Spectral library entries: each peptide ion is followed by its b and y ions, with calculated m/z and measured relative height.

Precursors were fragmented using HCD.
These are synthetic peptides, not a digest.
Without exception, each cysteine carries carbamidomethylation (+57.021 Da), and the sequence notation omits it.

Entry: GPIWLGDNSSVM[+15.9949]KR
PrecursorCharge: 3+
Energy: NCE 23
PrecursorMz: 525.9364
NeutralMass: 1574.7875
mzs: [155.08, 268.17, 419.22, 454.24, 476.73, 505.24, 561.78, 567.33, 654.82, 711.36, 1009.47]
intensities: [28.8, 18.2, 4.5, 10.6, 3.0, 62.1, 63.6, 9.1, 100.0, 27.3, 1.5]
assignment: ["b2", "b3", "y7²⁺", "b4", "y8²⁺", "y9²⁺", "y10²⁺", "b5", "y11²⁺", "y12²⁺", "y9"]

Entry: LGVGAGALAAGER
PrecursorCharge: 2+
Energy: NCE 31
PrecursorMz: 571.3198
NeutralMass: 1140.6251
mzs: [171.11, 175.12, 270.18, 304.16, 327.20, 361.18, 398.24, 432.22, 436.73, 486.27, 503.26, 514.78, 526.30, 616.34, 639.38, 687.38, 744.40, 815.44, 872.46, 971.53, 1028.55]
intensities: [15.0, 31.0, 7.0, 2.0, 6.0, 9.0, 4.0, 19.0, 2.0, 7.0, 35.0, 2.0, 4.0, 37.0, 2.0, 23.0, 79.0, 29.0, 100.0, 7.0, 12.0]
assignment: ["b2", "y1", "b3", "y2", "b4", "y3", "b5", "y4", "y10²⁺", "y11²⁺", "y5", "y12²⁺", "b7", "y6", "b8", "y7", "y8", "y9", "y10", "y11", "y12"]

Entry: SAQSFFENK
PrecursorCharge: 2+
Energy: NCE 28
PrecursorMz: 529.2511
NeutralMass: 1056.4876
mzs: [147.11, 159.08, 261.16, 287.14, 342.67, 374.17, 390.20, 450.22, 485.74, 521.24, 537.27, 668.30, 684.34, 771.37, 899.43, 970.46]
intensities: [5.0, 42.0, 28.0, 13.0, 4.0, 6.0, 20.0, 12.0, 2.0, 2.0, 37.0, 1.0, 32.0, 100.0, 36.0, 3.0]
assignment: ["y1", "b2", "y2", "b3", "y5²⁺", "b4", "y3", "y7²⁺", "y8²⁺", "b5", "y4", "b6", "y5", "y6", "y7", "y8"]

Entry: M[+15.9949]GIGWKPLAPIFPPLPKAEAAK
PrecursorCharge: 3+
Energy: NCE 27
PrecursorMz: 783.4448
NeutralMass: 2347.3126
mzs: [147.11, 318.15, 375.17, 414.25, 462.78, 511.31, 534.29, 561.25, 584.84, 590.83, 664.37, 689.34, 689.91, 714.41, 830.50, 899.48, 924.55, 970.52, 1016.09, 1021.60, 1066.09, 1067.57, 1101.61, 1168.67, 1180.65, 1327.72, 1378.81]
intensities: [4.0, 7.0, 3.0, 2.0, 5.0, 100.0, 19.0, 6.0, 16.0, 9.0, 6.0, 5.0, 8.0, 11.0, 5.0, 3.0, 31.0, 20.0, 5.0, 68.0, 2.0, 3.0, 2.0, 8.0, 13.0, 24.0, 4.0]
assignment: ["y1", "b3", "b4", "y8²⁺", "y9²⁺", "y10²⁺", "b10²⁺", "b5", "y11²⁺", "b11²⁺", "b12²⁺", "b6", "y13²⁺", "y7", "y16²⁺", "b8", "y9", "b9", "y19²⁺", "y10", "b20²⁺", "b10", "b21²⁺", "y11", "b11", "b12", "y13"]

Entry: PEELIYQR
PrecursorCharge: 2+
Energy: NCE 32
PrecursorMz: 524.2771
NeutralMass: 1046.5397
mzs: [175.12, 227.10, 356.15, 466.24, 469.23, 579.32, 692.41, 821.45, 950.49]
intensities: [38.0, 43.0, 41.0, 44.0, 18.0, 45.0, 40.0, 100.0, 81.0]
assignment: ["y1", "b2", "b3", "y3", "b4", "y4", "y5", "y6", "y7"]